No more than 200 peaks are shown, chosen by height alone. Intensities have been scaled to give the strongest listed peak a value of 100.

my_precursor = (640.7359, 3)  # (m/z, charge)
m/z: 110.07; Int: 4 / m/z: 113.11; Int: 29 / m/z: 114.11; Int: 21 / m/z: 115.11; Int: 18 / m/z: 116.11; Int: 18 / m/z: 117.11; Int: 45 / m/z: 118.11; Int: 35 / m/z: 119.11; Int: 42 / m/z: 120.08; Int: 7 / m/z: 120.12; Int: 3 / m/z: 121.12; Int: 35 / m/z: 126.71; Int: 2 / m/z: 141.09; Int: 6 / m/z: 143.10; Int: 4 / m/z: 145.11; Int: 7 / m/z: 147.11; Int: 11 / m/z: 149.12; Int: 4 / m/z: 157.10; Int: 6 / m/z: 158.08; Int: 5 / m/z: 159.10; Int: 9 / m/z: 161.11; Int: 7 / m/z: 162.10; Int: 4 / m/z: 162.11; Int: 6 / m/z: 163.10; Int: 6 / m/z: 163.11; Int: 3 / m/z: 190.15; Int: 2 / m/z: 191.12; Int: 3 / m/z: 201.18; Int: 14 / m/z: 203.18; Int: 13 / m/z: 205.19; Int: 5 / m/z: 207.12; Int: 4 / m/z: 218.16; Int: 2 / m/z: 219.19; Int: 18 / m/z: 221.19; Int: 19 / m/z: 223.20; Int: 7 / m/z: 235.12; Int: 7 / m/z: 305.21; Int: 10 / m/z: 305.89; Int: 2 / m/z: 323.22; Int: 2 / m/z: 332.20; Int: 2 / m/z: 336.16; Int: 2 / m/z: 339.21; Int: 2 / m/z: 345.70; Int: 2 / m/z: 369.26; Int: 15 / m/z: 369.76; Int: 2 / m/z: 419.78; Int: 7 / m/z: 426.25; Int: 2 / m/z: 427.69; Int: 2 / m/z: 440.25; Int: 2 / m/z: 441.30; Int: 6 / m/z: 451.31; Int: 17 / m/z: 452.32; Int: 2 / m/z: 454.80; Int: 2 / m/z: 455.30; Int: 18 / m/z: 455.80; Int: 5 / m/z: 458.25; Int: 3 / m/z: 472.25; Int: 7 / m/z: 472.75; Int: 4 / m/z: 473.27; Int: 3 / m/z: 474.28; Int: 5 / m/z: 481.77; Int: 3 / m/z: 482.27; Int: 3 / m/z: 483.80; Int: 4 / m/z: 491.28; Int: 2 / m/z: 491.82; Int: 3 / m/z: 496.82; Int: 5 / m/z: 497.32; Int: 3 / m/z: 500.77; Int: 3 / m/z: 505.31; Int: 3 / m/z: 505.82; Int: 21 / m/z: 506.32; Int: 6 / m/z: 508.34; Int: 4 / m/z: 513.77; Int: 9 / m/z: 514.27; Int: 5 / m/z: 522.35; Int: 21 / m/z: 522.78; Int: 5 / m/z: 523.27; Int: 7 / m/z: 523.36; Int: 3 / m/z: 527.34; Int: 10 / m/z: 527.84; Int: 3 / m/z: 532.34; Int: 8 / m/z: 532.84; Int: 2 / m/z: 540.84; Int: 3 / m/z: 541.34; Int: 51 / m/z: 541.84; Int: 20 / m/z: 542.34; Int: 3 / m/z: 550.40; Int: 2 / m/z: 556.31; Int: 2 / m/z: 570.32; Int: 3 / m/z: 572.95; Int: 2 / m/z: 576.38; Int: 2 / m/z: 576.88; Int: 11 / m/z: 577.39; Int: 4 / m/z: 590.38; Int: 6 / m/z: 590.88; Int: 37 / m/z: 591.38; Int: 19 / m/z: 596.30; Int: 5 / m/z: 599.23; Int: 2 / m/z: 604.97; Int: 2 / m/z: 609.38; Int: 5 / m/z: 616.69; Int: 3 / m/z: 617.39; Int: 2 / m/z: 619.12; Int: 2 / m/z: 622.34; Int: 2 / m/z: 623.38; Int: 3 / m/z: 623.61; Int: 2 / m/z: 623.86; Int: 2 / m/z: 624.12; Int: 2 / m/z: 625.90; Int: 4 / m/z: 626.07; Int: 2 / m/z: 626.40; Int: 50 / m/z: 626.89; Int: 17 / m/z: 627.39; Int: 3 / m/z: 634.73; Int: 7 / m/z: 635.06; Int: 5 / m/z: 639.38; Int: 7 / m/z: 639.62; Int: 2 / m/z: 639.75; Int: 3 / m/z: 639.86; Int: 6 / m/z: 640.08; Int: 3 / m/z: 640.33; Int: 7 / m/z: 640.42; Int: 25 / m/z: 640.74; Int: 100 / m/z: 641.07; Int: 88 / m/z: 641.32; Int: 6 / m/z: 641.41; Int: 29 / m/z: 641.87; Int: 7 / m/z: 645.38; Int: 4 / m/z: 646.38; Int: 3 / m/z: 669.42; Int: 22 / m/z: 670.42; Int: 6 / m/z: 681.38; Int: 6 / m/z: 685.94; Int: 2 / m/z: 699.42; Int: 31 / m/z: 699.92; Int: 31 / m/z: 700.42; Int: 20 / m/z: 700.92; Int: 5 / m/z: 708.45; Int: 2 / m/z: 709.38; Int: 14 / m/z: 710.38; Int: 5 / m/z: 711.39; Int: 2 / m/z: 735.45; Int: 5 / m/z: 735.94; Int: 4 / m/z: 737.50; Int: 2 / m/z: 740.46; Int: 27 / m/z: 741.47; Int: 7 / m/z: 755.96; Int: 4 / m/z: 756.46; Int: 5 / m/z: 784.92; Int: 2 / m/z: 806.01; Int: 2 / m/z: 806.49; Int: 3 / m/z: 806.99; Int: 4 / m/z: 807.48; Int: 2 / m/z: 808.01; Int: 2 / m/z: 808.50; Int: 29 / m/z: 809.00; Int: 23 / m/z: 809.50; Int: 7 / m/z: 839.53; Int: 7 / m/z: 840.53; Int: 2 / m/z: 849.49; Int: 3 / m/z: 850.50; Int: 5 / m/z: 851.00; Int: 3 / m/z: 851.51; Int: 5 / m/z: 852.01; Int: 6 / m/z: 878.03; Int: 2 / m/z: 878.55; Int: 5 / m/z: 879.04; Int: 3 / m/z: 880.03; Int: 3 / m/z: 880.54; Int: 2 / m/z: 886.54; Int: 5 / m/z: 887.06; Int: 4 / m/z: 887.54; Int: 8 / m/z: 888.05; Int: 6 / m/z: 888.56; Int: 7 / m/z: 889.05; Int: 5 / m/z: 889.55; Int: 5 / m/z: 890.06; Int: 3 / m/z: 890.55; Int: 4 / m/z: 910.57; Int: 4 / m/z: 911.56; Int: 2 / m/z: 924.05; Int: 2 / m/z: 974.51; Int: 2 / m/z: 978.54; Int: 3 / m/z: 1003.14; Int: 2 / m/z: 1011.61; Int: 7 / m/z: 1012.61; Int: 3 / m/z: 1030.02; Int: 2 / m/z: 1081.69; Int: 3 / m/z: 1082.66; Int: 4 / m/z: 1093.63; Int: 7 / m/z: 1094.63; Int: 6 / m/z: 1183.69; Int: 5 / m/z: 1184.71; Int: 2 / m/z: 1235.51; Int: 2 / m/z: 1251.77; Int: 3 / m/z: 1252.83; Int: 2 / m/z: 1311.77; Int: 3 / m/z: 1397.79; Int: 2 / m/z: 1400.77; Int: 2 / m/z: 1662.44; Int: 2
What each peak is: 113.11 (reporter ion) | 114.11 (reporter ion) | 115.11 (reporter ion) | 116.11 (reporter ion) | 117.11 (reporter ion) | 118.11 (reporter ion) | 119.11 (reporter ion) | 120.12 (reporter ion) | 121.12 (reporter ion) | 369.26 (b1++) | 369.76 (b1++ 13C) | 419.78 (b2++) | 451.31 (y1) | 452.32 (y1 13C) | 455.30 (b3++) | 455.80 (b3++ 13C) | 496.82 (b4-H2O++) | 497.32 (b4-H2O++ 13C) | 505.82 (b4++) | 506.32 (b4++ 13C) | 522.35 (y2) | 523.36 (y2 13C) | 532.34 (b5-H2O++) | 532.84 (b5-H2O++ 13C) | 541.34 (b5++) | 541.84 (b5++ 13C) | 542.34 (b5++ 13C2) | 590.88 (b6++) | 591.38 (b6++ 13C) | 617.39 (b7-H2O++) | 626.40 (b7++) | 626.89 (b7++ 13C) | 627.39 (b7++ 13C2) | 634.73 (precursor-H2O+++) | 635.06 (precursor-H2O+++ 13C) | 640.74 (precursor+++) | 641.07 (precursor+++ 13C) | 669.42 (y3) | 670.42 (y3 13C) | 699.92 (b8++) | 700.42 (b8++ 13C) | 700.92 (b8++ 13C2) | 735.45 (b9++) | 735.94 (b9++ 13C) | 740.46 (y4) | 741.47 (y4 13C) | 839.53 (y5) | 840.53 (y5 13C) | 1011.61 (y7) | 1012.61 (y7 13C) | 1081.69 (b5) | 1082.66 (y8) | 1183.69 (y9) | 1251.77 (b7)
Candidate: [iTRAQ8plex]-K[iTRAQ8plex]TATAVAFAK[iTRAQ8plex]
How sure: 0.99
Could also be: none found
Chemical formula: C67[13C]21H150N21[15N]3O22; Theoretical neutral mass: 1919.1972 Da; Mass error: -5.9 ppm; Share of listed intensity explained: 56%; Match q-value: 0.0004; Protein match: 40S ribosomal protein S16 (PHATRDRAFT_17519, B7FPK3); Residues: 14-23; Taxon: Phaeodactylum tricornutum; Precursor neutral mass: 1919.186 Da

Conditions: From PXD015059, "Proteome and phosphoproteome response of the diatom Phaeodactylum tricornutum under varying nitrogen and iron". This one is from Phaeodactylum tricornutum. Experimental condition: material: cells. enzyme=trypsin. Tandem mass spectra were obtained on LTQ Orbitrap Velos.